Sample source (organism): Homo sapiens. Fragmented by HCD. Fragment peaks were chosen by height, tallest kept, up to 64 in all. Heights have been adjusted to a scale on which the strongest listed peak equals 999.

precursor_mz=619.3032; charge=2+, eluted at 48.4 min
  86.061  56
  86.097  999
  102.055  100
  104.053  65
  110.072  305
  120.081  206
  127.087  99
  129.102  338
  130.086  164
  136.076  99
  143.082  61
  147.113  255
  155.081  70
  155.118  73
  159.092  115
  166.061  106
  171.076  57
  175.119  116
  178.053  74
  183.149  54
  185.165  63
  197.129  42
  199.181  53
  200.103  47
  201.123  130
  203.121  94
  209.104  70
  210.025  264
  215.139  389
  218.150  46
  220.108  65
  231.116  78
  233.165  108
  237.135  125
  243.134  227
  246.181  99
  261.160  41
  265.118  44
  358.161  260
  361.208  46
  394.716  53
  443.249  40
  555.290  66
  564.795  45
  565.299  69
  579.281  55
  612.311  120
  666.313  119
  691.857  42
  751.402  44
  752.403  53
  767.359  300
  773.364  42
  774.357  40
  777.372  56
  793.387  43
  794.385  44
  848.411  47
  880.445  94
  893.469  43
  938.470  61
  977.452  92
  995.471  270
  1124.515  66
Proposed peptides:
1) LEN(+0.98)ITSSMDVK [99%]
Modifications: deamidation on N3
Molecular formula: C51H88N12O21S
Monoisotopic mass: 1236.5908 Da
Mass error: +0.9 ppm
Matched intensity: 52%
Bonds covered: 9 of 10
From protein: Collagen alpha-5(VI) chain (COL6A5, A8TX70)
Location: 258-268
Taxon: Homo sapiens
Observed mass: 1236.592 Da
Order taken from the database: S7-M8
Annotation: imm L/I (86.10), imm E (102.06), imm M (104.05), y1-H2O (129.10), y1-NH3 (130.09), y1 (147.11), a2 (215.14), b2 (243.13), y2 (246.18), b3 (358.16), y3 (361.21), y5 (579.28), y6 (666.31), y7 (767.36), y8 (880.45), y9-H2O (977.45), y9 (995.47), y10 (1124.52)